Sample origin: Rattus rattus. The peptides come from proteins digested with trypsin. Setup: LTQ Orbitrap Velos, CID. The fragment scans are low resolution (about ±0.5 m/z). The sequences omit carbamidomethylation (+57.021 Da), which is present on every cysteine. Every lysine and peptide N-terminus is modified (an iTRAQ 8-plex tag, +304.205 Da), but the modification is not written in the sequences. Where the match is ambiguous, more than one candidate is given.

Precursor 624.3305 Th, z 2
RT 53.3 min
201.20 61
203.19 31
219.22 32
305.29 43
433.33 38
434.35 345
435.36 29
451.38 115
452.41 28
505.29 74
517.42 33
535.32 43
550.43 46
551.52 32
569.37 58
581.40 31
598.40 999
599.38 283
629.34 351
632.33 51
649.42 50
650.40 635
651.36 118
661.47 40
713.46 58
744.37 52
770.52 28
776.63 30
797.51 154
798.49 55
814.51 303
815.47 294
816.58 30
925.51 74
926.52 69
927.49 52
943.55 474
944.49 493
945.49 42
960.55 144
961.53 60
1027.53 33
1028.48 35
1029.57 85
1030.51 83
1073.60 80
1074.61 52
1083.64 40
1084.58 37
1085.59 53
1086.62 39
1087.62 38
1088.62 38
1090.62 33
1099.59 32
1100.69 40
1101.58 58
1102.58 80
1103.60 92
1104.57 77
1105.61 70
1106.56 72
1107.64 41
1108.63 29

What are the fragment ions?
598.40 [y4]; 650.40 [b3]; 434.35 [b1]; 814.51 [y6]; 599.38 [y4 M+1]; 797.51 [b4]; 960.55 [b5]; 651.36 [b3 M+1]; 451.38 [y3]; 1073.60 [b6]; 961.53 [b5 M+1]; 713.46 [y5]; 798.49 [b4 M+1]; 1074.61 [b6 M+1]; 632.33 [b3-H2O]; 535.32 [b2]; 433.33 [y3-H2O]; 517.42 [b2-H2O]; 581.40 [y4-NH3]; 435.36 [b1 M+1]; 452.41 [y3 M+1]

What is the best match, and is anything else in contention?
ETDFYLR, 0.99

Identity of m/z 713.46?
You are looking at y5 at m/z 713.46, which corresponds to the last 5 residues (DFYLR), charge 1+.

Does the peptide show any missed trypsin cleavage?
No, none.

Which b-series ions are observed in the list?
b1, b2, b3, b4, b5 and b6.